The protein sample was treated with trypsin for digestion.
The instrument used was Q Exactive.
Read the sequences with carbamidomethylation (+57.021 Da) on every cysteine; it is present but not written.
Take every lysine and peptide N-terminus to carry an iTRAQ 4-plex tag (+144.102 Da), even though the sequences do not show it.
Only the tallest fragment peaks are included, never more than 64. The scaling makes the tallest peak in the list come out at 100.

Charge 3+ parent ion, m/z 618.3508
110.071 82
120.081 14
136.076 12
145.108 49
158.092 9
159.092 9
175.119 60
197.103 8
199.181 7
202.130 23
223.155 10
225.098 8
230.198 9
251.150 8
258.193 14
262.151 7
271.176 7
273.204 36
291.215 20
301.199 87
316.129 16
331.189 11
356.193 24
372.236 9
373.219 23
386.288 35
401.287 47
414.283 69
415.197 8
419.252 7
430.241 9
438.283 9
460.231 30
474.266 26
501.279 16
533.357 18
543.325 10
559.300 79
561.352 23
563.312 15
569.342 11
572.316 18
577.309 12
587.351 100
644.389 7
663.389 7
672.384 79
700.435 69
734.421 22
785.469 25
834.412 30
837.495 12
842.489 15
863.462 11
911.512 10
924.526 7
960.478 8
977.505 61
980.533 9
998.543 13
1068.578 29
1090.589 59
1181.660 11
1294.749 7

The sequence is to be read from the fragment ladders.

Precursor neutral mass is 1852.031 Da (m/z 618.3508, charge state 3+).

y ladder as read from the C-terminus, with water plus a proton (19.018) as the base:
y1 175.119: +156.101 = R
y3 373.219: +198.100 = a mass that would fit P + T
y4 474.266: +101.047 = T
y5 587.351: +113.085 = L/I
y6 700.435: +113.084 = L/I
y7 837.495: +137.060 = H
y8 924.526: +87.031 = S
y10 1068.578: +144.052 = a mass that would fit G + S
y11 1181.660: +113.082 = L/I
y12 1294.749: +113.089 = L/I
MH+ - last y ion: 558.29 = a gap, left open

b series | from N-terminus | start H+ (1.007):
b1 331.189: +330.182 = W with the terminal +144.10
b2 460.231: +129.042 = E
b3 559.300: +99.069 = V
b4 672.384: +113.084 = L/I
b5 785.469: +113.085 = L/I
b6 842.489: +57.020 = G

The complement of y 924.526 lies 87.03 from b 842.489: S

That gives WEVLLGSSHLLT(198.100 Da)R; these steps do not settle the rest. Mass does not tell L from I, so L stands for either.

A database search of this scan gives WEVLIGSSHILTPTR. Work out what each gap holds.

PT accounts for the 198.100 gap (calc. 198.100).
The peptide's calculated mass is 1852.033 Da.

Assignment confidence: 99%
Ion assignments: 175.119 y1, 373.219 y3, 474.266 y4, 587.351 y5, 700.435 y6, 837.495 y7, 419.252 y7(2+), 924.526 y8, 1068.578 y10, 1181.660 y11, 1294.749 y12, 331.189 b1, 460.231 b2, 559.300 b3, 672.384 b4, 785.469 b5, 842.489 b6, 577.309 b9(2+), 158.092 y1-17, 356.193 y3-17, 569.342 y5-18, 911.512 b7-18, 998.543 b8-18, 644.389 a4, 197.103 internal-SH-28, 223.155 internal-HI-28, 225.098 internal-SH, 251.150 internal-HI, 110.071 immonium H, 159.092 immonium W, 145.108 whole tag